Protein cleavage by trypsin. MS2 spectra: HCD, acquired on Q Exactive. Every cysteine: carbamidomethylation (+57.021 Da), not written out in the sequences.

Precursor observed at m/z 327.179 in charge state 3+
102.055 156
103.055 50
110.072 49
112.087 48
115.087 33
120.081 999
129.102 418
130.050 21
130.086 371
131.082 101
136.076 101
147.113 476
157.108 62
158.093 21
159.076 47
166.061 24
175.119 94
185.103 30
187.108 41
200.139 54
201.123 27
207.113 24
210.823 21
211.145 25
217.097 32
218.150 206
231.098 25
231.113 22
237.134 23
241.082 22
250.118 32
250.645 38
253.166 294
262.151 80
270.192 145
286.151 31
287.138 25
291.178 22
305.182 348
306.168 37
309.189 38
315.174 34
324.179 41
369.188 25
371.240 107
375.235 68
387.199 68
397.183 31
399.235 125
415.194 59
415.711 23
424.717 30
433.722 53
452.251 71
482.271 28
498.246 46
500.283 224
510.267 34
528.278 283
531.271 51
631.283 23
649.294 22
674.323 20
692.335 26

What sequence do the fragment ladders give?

A precursor at m/z 327.179 with charge 3+ means a neutral mass of 978.515 Da.

The y series goes from the C-terminus, and its starting value is water plus a proton (19.018):
y1 147.113: +128.095 = K
y2 218.150: +71.037 = A
y3 305.182: +87.032 = S
y4 452.251: +147.069 = F
Last y ion to MH+: 527.27 = residues left unassigned

Reading from the N-terminal end, the b series starts at a proton (1.007):
b2 270.192: +269.185 = maybe L/I + R; order not shown
b3 399.235: +129.043 = E
b4 528.278: +129.043 = E

Putting the steps together: <269.185>EEFSAK. This is not a full sequence.

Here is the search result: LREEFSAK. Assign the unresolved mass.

Gap 269.185 -> LR (269.185)
Peptide mass: 978.513 Da (calculated).

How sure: secure, 99%
Peak identities: y1 147.113 | y2 218.150 | y3 305.182 | y4 452.251 | y7^2+ 433.722 | b2 270.192 | b3 399.235 | b4 528.278 | y1-H2O 129.102 | y1-NH3 130.086 | y2-H2O 200.139 | y2-NH3 201.123 | y7-H2O^2+ 424.717 | b2-NH3 253.166 | b4-H2O 510.267 | a3 371.240 | a4 500.283 | internal SA-CO 131.082 | internal SA 159.076 | internal RE 286.151 | internal REE-H2O 397.183 | internal REE 415.194 | imm(E) 102.055 | imm(R-NH3) 112.087 | imm(F) 120.081